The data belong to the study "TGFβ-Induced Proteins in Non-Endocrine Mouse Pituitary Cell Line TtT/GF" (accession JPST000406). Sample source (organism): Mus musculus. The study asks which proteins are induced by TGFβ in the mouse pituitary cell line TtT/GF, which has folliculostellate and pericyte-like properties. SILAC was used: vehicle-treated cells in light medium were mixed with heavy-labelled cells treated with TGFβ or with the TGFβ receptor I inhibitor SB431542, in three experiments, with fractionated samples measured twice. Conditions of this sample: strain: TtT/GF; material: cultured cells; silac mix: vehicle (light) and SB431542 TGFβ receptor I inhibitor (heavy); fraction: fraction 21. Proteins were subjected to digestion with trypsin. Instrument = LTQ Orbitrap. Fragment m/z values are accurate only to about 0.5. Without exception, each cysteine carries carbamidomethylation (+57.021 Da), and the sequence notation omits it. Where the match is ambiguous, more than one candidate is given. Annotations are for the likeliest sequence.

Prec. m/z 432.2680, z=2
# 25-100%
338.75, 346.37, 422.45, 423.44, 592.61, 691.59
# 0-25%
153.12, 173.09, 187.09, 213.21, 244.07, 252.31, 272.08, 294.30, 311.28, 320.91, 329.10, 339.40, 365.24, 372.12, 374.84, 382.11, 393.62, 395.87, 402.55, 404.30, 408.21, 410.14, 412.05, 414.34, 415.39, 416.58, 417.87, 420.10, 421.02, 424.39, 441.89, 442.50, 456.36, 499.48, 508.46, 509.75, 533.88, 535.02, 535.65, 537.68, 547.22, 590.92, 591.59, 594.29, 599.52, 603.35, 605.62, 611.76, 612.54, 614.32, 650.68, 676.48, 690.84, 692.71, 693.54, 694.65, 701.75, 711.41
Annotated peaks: 153.12 = y1 +K[Label:13C(6)] | 252.31 = y2 +V | 365.24 = y3 +L | 422.45 = y4 +G | 535.65 = y5 +L | 592.61 = y6 +G | 691.59 = y7 +V | 346.37 = y7 2+ | 173.09 = b2 +GD | 272.08 = b3 +V | 329.10 = b4 +G | 612.54 = b7 +LGL | 711.41 = b8 +V | 311.28 = b4-H2O | 594.29 = b7-H2O | 693.54 = b8-H2O | 414.34 = a5 | 423.44 = precursor-H2O 2+ | 692.71 = y7 isotope | 694.65 = b8-H2O isotope
Potential peptides:
1. GDVGLGLVK[Label:13C(6)] 0.99
PTMs: a heavy SILAC label on K9 | Formula: C32[13C]6H68N10O12 | Calculated mass: 862.5219 Da | Precursor mass error: -0.6 ppm | Matched intensity: 57% | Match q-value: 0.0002 | Source protein: Staphylococcal nuclease domain-containing protein 1 (Snd1, Q78PY7) | Location: 849-857 | Organism: Mus musculus | Precursor neutral mass: 862.521 Da | Order not fixed by the main ion series: G1-D2